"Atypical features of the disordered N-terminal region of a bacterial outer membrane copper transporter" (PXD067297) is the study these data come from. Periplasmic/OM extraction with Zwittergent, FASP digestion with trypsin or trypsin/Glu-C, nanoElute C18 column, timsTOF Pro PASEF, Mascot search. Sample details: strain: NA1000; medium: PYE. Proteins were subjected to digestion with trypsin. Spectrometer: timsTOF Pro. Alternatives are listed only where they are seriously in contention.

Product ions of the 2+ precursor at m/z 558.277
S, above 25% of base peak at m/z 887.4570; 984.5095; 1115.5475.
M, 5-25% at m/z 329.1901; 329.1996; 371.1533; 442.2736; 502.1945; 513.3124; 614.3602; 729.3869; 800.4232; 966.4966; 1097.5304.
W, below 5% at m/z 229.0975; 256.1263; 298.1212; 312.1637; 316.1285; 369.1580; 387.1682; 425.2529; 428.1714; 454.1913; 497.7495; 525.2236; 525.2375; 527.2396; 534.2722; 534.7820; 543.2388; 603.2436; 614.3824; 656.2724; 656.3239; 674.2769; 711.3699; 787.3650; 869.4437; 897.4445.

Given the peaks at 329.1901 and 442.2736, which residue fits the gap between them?
For a gap of 113.0835, the match is leucine or isoleucine (L/I), with residue mass 113.0841.

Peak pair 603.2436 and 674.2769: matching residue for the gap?
Gap 71.0333: alanine (A), residue mass 71.0371.

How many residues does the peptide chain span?
Peptide length = 11 residues.

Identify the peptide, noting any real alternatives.
1. MPSADTALPGR [99%]

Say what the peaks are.
precursor = 1115.5475, y10 = 984.5095, y9 = 887.4570, y7 = 729.3869, y8 = 800.4232, y6 = 614.3602, y5 = 513.3124, y3 = 329.1901, y4 = 442.2736, y10-H2O = 966.4966, internal PSAD = 371.1533, b5 = 502.1945, b3 = 316.1285, y9-H2O = 869.4437, b8 = 787.3650, b4 = 387.1682, b7 = 674.2769, internal PSADTA = 543.2388, b4-H2O = 369.1580, b2 = 229.0975, b6 = 603.2436, b3-H2O = 298.1212, y7-H2O = 711.3699, b7-H2O = 656.2724, y3-NH3 = 312.1637, y4-NH3 = 425.2529, internal PSA = 256.1263

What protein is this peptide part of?
Peptide methionine sulfoxide reductase MsrA 1 (msrA1, Q9A9I6), residues 10 to 20.

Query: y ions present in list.
y3, y4, y5, y6, y7, y8, y9 and y10.

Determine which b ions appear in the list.
b2, b3, b4, b5, b6, b7 and b8.

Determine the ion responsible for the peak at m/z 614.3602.
The signal at m/z 614.3602 is annotated y6: the last 6 residues (TALPGR), charge 1+.